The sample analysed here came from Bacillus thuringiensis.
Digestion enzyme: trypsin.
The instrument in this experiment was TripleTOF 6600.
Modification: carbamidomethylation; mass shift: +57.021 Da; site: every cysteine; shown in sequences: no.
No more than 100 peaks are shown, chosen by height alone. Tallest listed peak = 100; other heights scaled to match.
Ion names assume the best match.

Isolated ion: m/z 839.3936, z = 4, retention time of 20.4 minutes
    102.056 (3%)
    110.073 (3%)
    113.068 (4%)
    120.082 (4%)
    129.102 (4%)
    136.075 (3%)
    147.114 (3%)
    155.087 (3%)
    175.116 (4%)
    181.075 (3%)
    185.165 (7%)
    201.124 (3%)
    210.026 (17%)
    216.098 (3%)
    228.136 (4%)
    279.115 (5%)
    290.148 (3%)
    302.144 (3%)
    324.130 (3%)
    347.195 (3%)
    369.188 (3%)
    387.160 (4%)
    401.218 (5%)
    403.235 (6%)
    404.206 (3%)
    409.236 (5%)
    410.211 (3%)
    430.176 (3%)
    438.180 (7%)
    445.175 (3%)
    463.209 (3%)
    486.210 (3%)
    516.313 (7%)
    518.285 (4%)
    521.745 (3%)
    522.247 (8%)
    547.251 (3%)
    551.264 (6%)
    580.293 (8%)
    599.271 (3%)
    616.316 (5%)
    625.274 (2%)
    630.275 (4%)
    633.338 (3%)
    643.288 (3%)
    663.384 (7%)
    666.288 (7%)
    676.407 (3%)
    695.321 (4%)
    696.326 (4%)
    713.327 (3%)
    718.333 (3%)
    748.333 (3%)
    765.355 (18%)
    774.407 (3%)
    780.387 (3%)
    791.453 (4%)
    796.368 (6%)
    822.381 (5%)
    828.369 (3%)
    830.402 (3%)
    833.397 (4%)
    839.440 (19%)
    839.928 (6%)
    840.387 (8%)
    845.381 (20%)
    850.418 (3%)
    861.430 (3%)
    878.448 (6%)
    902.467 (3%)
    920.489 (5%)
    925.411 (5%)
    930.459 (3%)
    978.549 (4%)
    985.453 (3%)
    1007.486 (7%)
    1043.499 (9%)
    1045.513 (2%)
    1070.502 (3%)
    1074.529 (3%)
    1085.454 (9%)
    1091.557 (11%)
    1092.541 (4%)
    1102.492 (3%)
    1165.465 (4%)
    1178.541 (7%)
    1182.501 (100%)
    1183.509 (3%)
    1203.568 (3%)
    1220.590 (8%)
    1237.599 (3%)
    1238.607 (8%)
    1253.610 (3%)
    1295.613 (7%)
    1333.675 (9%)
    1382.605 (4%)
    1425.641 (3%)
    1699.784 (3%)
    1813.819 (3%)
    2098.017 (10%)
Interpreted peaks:
ion	m/z
y1 +R	175.116
y3 +PH	409.236
y5 +GN	580.293
y6 +D	695.321
y7 +T	796.368
y8 +E	925.411
y8++	463.209
y9 +C	1085.454
y10 +P	1182.501
y12 +SI	1382.605
y17	1813.819
y10-NH3	1165.465
b13-H2O	1237.599
b13-NH3	1238.607
b14-NH3	1295.613
a2	185.165
int. GTG	216.098
int. PGFV	401.218
Imm-E	102.056
Imm-H	110.073
Imm-F	120.082
Imm-Y	136.075
y10 isotope	1183.509
Leading candidate: VIPGFVSQGGDPTGTGAGGPGYSIPCETDGNPHR (90%)
Modifications: only the fixed ones
Chemical formula: C143H216N42O50S
Monoisotopic mass: 3353.5371 Da
Precursor mass error: +2.4 ppm
Matched intensity: 35%
Neutral mass: 3353.545 Da
Order taken from the database: V1-A17, G18-Y22, S23-I24, G30-N31, P32-H33